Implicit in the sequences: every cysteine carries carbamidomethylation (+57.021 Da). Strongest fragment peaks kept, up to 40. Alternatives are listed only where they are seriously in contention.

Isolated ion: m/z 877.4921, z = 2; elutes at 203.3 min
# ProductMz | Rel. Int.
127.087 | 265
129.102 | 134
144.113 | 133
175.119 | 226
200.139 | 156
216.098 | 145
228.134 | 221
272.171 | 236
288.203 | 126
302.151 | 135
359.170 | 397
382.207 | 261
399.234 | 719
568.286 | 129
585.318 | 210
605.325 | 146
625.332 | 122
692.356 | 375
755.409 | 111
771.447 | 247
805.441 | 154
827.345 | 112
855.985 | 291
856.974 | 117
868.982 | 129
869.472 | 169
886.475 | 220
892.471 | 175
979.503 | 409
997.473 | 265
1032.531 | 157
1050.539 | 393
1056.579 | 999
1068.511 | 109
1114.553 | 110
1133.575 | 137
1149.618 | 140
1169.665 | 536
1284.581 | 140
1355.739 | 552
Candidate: (carb)-NLKWIGLDLSNGKPR 0.98
Elemental formula: C78H128N24O22; Mass error: +3.5 ppm; Backbone bonds with an ion: 7 of 14; From protein: T-complex protein 1 subunit alpha (TCP1, P17987); Position in protein: 482-496; Protein's organism: Homo sapiens
Annotation: y10 at 1056.579, b3 at 399.234, y12 at 1355.739, y11 at 1169.665, b3-NH3 at 382.207, y7 at 771.447, y2 at 272.171, y1 at 175.119, y8 at 886.475, b4 at 585.318, precursor-NH3(2+) at 868.982, b4-NH3 at 568.286

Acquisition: Organism of origin: Homo sapiens. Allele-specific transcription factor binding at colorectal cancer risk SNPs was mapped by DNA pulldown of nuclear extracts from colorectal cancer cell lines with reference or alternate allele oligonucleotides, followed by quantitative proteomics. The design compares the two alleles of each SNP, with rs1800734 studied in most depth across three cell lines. Sample conditions: strain: LoVo. Enzyme: trypsin. The peptide ions were fragmented by HCD.